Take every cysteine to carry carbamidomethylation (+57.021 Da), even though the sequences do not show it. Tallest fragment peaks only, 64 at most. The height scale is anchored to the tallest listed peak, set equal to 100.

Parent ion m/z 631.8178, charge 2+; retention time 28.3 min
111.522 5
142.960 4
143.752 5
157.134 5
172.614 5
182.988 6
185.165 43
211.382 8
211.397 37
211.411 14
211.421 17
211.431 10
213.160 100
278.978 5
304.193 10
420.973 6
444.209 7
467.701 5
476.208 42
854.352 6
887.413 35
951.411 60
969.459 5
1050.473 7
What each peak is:
  854.352 y7
  951.411 y8
  476.208 y8(2+)
  1050.473 y9
  213.160 b2
  887.413 y8-CH4SO
  444.209 y8-CH4SO(2+)
  185.165 a2
Peptide call: VLVPTM[+15.9949]DNETK
Estimated probability: 0.90
Error: -1.1 ppm; Bonds covered: 3 of 10; From protein: Sll0606 protein (sll0606, Q55723); Protein positions: 73-83; Species: Synechocystis sp.; Observed mass: 1261.621 Da; Order not shown by the fragments: V1-L2, T5-K11

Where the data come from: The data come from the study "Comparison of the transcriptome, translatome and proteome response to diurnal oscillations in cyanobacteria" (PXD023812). organism=Synechocystis sp. PCC 6803 substr. GT-I. Sample conditions: strain: PCC 6803 substrain GT-I; material: cells; medium: BG-11; setting: turbidostat photobioreactor, artificial day-night light regime, 7% CO2. Proteins were cut into peptides with trypsin. The measurements used Q Exactive HF as the mass spectrometer and HCD for fragmentation.